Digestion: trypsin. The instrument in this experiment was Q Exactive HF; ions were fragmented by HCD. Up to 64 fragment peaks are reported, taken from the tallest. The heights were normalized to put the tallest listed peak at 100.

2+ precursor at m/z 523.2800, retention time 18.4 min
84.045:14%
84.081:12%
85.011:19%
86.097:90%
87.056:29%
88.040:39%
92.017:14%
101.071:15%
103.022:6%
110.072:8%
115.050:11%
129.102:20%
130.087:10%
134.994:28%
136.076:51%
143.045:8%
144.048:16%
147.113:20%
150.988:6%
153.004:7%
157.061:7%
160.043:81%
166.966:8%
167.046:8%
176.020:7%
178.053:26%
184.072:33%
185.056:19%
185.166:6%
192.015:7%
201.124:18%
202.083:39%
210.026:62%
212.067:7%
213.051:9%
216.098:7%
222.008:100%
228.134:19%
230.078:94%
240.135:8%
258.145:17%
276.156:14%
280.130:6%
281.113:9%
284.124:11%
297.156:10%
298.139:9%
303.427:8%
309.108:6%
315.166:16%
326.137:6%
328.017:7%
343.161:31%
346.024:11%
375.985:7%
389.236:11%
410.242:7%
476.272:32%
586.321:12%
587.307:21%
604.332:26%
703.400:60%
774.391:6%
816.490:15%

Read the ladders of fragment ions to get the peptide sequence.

A precursor at m/z 523.2800 with charge 2+ means a neutral mass of 1044.545 Da.

For the y series, read from the C-terminus and start from water plus a proton (19.018):
y1 147.113: +128.095 = K
y2 276.156: +129.043 = E
y3 389.236: +113.080 = L/I
y4 476.272: +87.036 = S
y5 604.332: +128.060 = Q
y6 703.400: +99.068 = V
y7 816.490: +113.090 = L/I
Delta (MH+ - last y): 229.06 = a gap consistent with D + N

b ladder as read from the N-terminus, with a proton (1.007) as the base:
b2 230.078: +229.071 = a gap consistent with D + N
b3 343.161: +113.083 = L/I

So far the sequence reads [229.071]LVQSLEK, with masses in place of the unread parts. L stands for leucine or isoleucine, which have the same mass.

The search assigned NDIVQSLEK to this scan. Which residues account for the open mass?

ND accounts for the 229.071 gap (calc. 229.070).
Whole peptide: calculated 1044.545 Da, measured 1044.545.

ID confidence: 0.99
Explained peaks:
- Imm-E-H2O, 84.05
- Imm-K-NH3, 84.08
- Imm-L/I, 86.10
- a(1)+, 87.06
- Imm-D, 88.04
- Imm-Q, 101.07
- y(1)-H2O+, 129.10
- y(1)-NH3+, 130.09
- y(1)+, 147.11
- SL internal, 201.12
- a(2)+, 202.08
- b(2)-H2O+, 212.07
- b(2)-NH3+, 213.05
- QS internal, 216.10
- VQ internal, 228.13
- b(2)+, 230.08
- y(2)-H2O+, 258.15
- y(2)+, 276.16
- a(3)+, 315.17
- b(3)-NH3+, 326.14
- b(3)+, 343.16
- y(3)+, 389.24
- y(4)+, 476.27
- y(5)-H2O+, 586.32
- y(5)-NH3+, 587.31
- y(5)+, 604.33
- y(6)+, 703.40
- y(7)+, 816.49